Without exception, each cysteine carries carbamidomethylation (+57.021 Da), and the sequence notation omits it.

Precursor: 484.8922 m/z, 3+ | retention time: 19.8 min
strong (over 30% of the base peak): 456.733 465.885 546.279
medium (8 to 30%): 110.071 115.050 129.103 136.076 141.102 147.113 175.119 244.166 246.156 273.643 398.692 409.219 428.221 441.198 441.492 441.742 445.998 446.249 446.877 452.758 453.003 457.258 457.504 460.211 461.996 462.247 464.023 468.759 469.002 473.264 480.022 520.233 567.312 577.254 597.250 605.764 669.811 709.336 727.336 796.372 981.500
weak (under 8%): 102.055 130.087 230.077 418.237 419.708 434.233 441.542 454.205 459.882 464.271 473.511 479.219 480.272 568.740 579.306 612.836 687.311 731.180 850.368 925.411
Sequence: K(+114.04)GNNESYHYAR
Confidence: 99%
Modified residues: a diglycine remnant of ubiquitin on K1
Elemental formula: C61H89N21O21
Mass error: +0.4 ppm
Share of listed intensity explained: 30%
Backbone bonds with an ion: 10 of 10
Precursor neutral mass: 1451.655 Da
Order taken from the database: none
Peak annotations: y1 at 175.119, y2 at 246.156, y3 at 409.219, y4 at 546.279, y4^2 at 273.643, y5 at 709.336, y6 at 796.372, y6^2 at 398.692, y7 at 925.411, y8^2 at 520.233, y9^2 at 577.254, y10^2 at 605.764, y9-NH3^2 at 568.740, y10-NH3^2 at 597.250, prec-NH3^3 at 479.219, imm E at 102.055, imm H at 110.071, imm Y at 136.076

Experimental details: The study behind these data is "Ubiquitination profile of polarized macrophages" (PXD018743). Sample organism: Mus musculus. Sample details: material: macrophages; treatment: lipopolysaccharide; extract: K-ε-GG ubiquitin remnant peptide enrichment. The sample was digested using trypsin. Instrument: Q Exactive (fragmentation by HCD).